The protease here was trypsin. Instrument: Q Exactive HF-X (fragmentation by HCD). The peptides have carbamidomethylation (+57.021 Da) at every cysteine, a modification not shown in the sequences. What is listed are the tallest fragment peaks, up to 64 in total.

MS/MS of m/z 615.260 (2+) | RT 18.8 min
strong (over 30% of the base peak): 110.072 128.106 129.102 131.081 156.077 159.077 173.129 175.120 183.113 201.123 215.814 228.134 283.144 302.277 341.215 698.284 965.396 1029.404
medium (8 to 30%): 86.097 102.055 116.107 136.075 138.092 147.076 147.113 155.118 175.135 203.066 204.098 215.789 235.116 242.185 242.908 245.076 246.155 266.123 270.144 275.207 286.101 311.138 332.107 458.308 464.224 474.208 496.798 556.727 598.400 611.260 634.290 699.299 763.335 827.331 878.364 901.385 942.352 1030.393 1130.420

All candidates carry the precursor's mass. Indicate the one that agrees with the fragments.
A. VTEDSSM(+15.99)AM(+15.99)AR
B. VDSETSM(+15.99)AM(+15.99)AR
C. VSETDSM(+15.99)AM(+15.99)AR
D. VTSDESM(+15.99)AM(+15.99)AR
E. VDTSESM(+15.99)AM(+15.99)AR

D. Count the b and y ions that match: 7 for A, 5 for B, 5 for C, 9 for D and 6 for E.

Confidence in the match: 99%
Ion assignments: y1 at 175.120, y2 at 246.155, y4 at 464.224, y5 at 611.260, y6 at 698.284, y7 at 827.331, y8 at 942.352, y9 at 1029.404, y10 at 1130.420, b2 at 201.123, y6-CH4SO at 634.290, y7-CH4SO at 763.335, y8-CH4SO at 878.364, y9-CH4SO at 965.396, y10-H2O++ at 556.727, b2-H2O at 183.113, b3-H2O at 270.144, a2 at 173.129, internal SDE at 332.107, imm. E at 102.055